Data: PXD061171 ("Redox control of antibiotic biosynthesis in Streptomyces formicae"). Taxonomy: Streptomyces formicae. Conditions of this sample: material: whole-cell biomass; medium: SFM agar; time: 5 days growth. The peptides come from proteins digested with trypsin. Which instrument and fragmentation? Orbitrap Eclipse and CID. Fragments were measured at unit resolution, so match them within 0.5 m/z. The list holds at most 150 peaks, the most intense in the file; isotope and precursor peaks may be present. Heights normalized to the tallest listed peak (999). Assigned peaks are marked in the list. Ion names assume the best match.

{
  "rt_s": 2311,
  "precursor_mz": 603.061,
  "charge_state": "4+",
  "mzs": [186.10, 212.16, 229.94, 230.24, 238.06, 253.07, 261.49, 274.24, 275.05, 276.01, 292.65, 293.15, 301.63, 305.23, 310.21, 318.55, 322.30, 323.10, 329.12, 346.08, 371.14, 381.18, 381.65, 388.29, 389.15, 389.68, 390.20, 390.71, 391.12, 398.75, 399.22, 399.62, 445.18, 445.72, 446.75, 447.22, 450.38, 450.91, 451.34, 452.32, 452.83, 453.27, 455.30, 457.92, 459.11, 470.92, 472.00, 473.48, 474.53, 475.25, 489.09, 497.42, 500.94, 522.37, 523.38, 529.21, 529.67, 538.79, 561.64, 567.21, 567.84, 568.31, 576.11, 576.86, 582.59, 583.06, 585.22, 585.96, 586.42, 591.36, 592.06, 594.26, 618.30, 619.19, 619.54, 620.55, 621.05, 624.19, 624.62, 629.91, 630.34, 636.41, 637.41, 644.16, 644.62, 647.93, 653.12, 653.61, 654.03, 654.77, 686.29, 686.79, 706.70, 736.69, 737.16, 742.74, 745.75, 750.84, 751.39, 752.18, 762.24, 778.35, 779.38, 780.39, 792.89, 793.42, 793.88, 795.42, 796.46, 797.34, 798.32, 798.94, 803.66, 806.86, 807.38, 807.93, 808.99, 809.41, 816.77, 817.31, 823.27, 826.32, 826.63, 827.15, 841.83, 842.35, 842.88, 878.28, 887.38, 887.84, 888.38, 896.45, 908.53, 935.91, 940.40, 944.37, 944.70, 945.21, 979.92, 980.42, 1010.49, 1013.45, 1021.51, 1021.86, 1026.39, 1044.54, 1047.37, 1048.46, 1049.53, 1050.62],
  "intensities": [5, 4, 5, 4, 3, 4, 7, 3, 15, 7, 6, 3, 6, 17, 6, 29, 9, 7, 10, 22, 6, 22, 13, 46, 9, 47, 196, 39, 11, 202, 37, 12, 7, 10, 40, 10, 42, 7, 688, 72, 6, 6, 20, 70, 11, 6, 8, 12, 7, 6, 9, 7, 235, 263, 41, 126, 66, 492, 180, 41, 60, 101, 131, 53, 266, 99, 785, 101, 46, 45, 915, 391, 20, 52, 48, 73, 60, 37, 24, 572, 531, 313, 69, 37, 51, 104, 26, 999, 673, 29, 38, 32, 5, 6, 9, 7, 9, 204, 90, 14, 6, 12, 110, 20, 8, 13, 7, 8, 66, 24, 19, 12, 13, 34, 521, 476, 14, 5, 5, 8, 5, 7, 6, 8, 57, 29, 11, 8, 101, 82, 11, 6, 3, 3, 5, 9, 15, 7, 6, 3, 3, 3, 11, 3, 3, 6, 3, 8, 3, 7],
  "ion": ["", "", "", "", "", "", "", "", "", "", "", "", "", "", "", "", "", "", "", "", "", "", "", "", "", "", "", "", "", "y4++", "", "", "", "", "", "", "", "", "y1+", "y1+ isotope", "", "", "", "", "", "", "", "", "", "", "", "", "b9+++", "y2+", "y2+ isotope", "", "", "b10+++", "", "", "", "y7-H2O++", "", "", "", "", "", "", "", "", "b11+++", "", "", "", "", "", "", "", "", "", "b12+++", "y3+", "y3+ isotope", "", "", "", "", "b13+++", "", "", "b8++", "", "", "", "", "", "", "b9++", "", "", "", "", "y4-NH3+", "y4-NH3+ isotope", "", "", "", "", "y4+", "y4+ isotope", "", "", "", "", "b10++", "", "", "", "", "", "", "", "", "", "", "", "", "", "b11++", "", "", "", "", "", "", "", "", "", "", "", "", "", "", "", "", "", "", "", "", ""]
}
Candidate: (tmtpro)-RQYHHETDEIC(cam)NAK(tmtpro)
Chance of being right: 0.99
PTMs: a TMTpro tag on the N-terminus, carbamidomethylation on C11 and a TMTpro tag on K14; Chemical formula: C90[13C]14H163N27[15N]4O32S; Monoisotopic mass: 2408.2152 Da; Explained intensity: 49%; Bonds covered: 6 of 13; Protein match: Triosephosphate isomerase (tpiA, A0A291Q5X7); Stretches of unproven order: R1-D8